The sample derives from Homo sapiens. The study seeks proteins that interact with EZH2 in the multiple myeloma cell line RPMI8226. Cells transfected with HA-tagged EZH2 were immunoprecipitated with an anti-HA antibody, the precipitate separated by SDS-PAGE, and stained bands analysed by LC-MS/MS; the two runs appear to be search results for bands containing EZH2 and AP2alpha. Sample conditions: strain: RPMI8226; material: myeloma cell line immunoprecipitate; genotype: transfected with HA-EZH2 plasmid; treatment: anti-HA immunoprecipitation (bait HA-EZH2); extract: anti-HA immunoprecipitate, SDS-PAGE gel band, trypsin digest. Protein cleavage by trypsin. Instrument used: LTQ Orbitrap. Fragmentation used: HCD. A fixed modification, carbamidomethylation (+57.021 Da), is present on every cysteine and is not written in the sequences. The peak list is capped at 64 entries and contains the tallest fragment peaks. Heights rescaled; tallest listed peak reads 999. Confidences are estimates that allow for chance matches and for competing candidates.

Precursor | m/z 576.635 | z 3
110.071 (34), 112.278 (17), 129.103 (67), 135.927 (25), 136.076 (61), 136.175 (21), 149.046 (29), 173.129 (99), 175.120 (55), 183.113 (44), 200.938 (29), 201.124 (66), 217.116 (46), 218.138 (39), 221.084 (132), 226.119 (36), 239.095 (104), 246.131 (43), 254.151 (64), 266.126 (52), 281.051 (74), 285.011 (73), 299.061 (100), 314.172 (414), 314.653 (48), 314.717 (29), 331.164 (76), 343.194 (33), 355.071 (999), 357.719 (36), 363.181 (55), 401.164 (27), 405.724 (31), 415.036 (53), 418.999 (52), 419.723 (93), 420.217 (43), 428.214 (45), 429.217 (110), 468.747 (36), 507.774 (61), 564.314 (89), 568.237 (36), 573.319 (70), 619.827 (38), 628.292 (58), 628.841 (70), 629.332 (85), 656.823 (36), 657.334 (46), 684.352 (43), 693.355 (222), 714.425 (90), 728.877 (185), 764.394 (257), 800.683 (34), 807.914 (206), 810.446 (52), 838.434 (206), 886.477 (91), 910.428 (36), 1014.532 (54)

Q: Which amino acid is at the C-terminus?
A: Arginine (R).

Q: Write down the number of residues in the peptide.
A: 16 amino acid residues.

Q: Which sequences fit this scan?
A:
1. LSAAEEIQGDGPKKER: 0.99

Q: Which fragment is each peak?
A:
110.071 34 unknown
112.278 17 unknown
129.103 67 unknown
135.927 25 unknown
136.076 61 unknown
136.175 21 unknown
149.046 29 unknown
173.129 99 a2
175.120 55 y1
183.113 44 b2-H2O
200.938 29 unknown
201.124 66 b2
217.116 46 unknown
218.138 39 unknown
221.084 132 unknown
226.119 36 unknown
239.095 104 unknown
246.131 43 unknown
254.151 64 b3-H2O
266.126 52 unknown
281.051 74 unknown
285.011 73 unknown
299.061 100 unknown
314.172 414 unknown
314.653 48 unknown
314.717 29 unknown
331.164 76 unknown
343.194 33 b4
355.071 999 unknown
357.719 36 y6²⁺
363.181 55 unknown
401.164 27 unknown
405.724 31 unknown
415.036 53 unknown
418.999 52 unknown
419.723 93 unknown
420.217 43 unknown
428.214 45 int EIQG
429.217 110 unknown
468.747 36 unknown
507.774 61 y9²⁺
564.314 89 y10²⁺
568.237 36 unknown
573.319 70 unknown
619.827 38 y11-H2O²⁺
628.292 58 unknown
628.841 70 y11²⁺
629.332 85 unknown
656.823 36 unknown
657.334 46 unknown
684.352 43 y12-H2O²⁺
693.355 222 y12²⁺
714.425 90 y6
728.877 185 y13²⁺
764.394 257 y14²⁺
800.683 34 unknown
807.914 206 y15²⁺
810.446 52 unknown
838.434 206 unknown
886.477 91 y8
910.428 36 unknown
1014.532 54 y9

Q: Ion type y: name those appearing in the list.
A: y1, y6, y8, y9, y10, y11, y12, y13, y14 and y15.